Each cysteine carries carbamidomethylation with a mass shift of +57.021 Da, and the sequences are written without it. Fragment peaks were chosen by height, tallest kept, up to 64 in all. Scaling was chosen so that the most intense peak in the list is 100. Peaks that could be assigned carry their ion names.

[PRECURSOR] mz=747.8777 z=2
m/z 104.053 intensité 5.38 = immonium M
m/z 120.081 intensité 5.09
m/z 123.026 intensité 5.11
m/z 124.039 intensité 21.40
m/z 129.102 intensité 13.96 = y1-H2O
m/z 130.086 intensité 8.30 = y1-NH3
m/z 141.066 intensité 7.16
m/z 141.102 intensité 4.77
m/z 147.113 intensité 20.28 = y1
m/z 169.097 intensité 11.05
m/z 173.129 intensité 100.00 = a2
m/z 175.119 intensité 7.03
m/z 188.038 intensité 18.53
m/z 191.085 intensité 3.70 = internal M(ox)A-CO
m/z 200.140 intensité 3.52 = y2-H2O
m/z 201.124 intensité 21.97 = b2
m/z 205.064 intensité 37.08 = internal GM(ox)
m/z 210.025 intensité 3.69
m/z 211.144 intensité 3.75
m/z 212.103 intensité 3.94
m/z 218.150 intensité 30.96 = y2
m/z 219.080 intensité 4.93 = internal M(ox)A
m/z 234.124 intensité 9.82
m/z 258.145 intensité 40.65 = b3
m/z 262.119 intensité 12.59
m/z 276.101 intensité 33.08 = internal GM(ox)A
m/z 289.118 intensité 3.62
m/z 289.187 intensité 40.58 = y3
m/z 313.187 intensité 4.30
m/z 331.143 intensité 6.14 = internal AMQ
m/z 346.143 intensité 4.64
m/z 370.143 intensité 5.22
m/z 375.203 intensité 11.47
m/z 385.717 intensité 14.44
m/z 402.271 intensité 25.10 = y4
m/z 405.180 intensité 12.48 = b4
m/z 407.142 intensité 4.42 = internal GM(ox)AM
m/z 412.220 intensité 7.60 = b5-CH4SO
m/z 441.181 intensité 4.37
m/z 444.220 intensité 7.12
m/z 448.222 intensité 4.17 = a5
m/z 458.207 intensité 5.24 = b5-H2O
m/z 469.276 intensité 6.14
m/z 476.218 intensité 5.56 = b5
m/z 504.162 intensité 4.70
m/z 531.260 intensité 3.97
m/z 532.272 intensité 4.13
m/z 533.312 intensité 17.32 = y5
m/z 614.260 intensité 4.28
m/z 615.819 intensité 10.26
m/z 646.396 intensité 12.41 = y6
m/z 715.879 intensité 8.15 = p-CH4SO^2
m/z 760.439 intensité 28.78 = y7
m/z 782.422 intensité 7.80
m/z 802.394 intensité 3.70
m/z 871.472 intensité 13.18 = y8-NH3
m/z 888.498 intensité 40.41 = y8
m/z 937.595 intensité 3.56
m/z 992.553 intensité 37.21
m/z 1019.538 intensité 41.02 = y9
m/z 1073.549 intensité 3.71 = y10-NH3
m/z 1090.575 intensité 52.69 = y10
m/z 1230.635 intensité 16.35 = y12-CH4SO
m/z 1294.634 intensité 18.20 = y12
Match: SIGM(ox)AMQNLMLAAK
ID confidence: 0.99
PTMs: oxidation on M4
Molecular formula: C62H111N17O19S3
Calculated monoisotopic mass: 1493.7404 Da
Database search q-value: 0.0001
Source protein: Protein DrgA (drgA, Q55233)
Protein's organism: Synechocystis sp.

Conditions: Organism(s): Synechocystis sp. PCC 6803 substr. GT-I. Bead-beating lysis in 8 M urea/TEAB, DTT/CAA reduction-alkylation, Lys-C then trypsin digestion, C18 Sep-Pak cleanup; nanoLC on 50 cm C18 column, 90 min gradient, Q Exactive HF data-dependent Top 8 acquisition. Digest: trypsin. Recorded with HCD fragmentation (instrument: Q Exactive HF).